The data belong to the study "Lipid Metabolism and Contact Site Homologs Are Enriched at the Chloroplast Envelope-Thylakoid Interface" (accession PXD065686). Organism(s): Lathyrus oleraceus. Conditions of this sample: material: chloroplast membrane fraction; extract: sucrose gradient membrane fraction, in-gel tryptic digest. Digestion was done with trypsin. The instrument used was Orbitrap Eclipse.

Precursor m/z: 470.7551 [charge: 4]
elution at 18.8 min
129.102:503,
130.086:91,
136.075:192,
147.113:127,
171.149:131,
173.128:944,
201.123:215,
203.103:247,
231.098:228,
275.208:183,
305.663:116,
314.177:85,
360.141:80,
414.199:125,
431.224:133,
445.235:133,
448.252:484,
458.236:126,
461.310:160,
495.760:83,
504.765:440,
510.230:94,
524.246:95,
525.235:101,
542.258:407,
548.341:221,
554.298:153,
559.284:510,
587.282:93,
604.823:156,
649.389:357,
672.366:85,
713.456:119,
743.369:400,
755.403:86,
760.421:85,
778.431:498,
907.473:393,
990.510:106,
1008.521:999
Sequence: KTSNQLTVTEETSSVKK 0.99
Chemical formula: C78H138N22O31; Theoretical neutral mass: 1878.9898 Da; Precursor mass error: +0.8 ppm; Share of listed intensity explained: 79%; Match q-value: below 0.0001; Protein's organism: Pisum sativum
Peak assignments:
y1 147.113
y2 275.208
y4 461.310
y5 548.341
y6 649.389
y7 778.431
y8 907.473
y9 1008.521
y9²⁺ 504.765
y10²⁺ 554.298
y11²⁺ 604.823
b4 431.224
b5 559.284
b6 672.366
y1-H2O 129.102
y1-NH3 130.086
y7-H2O 760.421
y8-H2O²⁺ 445.235
y9-H2O 990.510
y9-H2O²⁺ 495.760
b4-NH3 414.199
b5-NH3 542.258
b7-H2O 755.403
int(TV-CO) 173.128
int(TV) 201.123
int(TE-CO) 203.103
int(TE) 231.098
int(TEE) 360.141